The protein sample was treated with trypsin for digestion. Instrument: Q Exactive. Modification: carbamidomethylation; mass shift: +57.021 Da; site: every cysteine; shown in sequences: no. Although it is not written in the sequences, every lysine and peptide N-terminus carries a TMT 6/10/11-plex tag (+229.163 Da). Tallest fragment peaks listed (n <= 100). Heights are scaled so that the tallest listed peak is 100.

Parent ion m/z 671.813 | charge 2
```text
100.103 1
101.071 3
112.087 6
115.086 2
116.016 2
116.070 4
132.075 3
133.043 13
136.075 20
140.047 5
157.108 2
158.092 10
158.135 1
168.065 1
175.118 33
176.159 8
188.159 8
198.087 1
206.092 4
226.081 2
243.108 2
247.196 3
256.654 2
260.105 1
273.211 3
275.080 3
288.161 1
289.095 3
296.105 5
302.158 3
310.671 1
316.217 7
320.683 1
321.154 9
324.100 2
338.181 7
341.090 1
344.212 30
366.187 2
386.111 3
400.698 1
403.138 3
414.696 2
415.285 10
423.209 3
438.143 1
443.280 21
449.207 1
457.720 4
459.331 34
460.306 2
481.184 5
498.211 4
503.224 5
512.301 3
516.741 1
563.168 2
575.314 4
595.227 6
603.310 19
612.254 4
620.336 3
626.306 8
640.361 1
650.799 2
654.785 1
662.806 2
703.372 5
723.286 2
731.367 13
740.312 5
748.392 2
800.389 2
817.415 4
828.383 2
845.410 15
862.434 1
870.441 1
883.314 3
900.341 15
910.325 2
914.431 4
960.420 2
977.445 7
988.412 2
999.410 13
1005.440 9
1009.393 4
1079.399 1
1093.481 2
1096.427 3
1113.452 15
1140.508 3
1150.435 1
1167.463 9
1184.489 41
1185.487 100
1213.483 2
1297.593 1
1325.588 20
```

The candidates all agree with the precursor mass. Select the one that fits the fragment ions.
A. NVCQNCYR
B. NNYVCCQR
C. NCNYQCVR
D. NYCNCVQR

Select A (NVCQNCYR). Match counts for b and y ions: 13 for A, 3 for B, 3 for C and 3 for D.

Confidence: confident
Peak identities: y1 +R 175.12, y2 +Y 338.18, y3 +C 498.21, y4 +N 612.25, y5 +Q 740.31, y6 +C 900.34, y7 +V 999.41, b1 +N 344.21, b2 +V 443.28, b3 +C 603.31, b4 +Q 731.37, b5 +N 845.41, b6 +C 1005.44, y1-H2O 157.11, y1-NH3 158.09, y2-NH3 321.15, y3-NH3 481.18, y4-NH3 595.23, y5-NH3 723.29, y6-NH3 883.31, b5-NH3 828.38, b6-NH3 988.41, a1 316.22, a2 415.29, a3 575.31, a4 703.37, a5 817.42, a6 977.45, precursor-H2O++ 662.81, internal CQN 403.14, internal NCY 438.14, internal CQNC 563.17, imm. Q 101.07, imm. R-NH3 112.09, imm. C(cam) 133.04, imm. Y 136.08